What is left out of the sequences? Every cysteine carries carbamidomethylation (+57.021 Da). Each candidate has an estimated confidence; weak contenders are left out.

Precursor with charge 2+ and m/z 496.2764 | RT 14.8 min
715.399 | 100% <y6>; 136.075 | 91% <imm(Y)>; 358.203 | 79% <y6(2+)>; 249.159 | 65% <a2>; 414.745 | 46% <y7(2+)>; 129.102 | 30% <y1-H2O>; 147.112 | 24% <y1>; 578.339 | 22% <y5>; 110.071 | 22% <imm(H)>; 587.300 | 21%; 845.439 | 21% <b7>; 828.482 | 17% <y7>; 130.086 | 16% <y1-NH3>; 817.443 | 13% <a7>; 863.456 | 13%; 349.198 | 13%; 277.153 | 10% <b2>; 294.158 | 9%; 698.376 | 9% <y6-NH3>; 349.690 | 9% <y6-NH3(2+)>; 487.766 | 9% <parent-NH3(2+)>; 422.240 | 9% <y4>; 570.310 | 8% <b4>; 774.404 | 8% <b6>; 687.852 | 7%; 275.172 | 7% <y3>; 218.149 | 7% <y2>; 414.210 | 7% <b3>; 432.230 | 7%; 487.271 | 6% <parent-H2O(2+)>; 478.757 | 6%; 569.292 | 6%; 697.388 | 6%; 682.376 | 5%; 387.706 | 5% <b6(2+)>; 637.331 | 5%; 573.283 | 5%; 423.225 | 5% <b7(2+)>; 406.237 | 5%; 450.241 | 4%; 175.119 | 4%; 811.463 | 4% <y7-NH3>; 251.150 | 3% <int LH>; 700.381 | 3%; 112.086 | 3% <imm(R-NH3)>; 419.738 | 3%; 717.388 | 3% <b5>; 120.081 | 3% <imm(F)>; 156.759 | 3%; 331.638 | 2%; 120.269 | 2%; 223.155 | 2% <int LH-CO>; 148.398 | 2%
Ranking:
1) YLHRFGAK (confidence 99%)
Chemical formula: C47H70N14O10 | Calculated mass: 990.5399 Da | Error: -1.7 ppm | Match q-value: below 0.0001 | Measured neutral mass: 990.538 Da | Stretches of unproven order: none

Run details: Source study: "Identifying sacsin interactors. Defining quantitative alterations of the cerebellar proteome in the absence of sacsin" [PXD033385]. Species in the dataset: Homo sapiens and Mus musculus. Sample details: strain: C57BL/6; material: cerebellum; genotype: wild type; extract: whole tissue lysate (8 M urea); method: Orbitrap Exploris 480. Cleavage enzyme: trypsin. MS2 fragmentation method: HCD.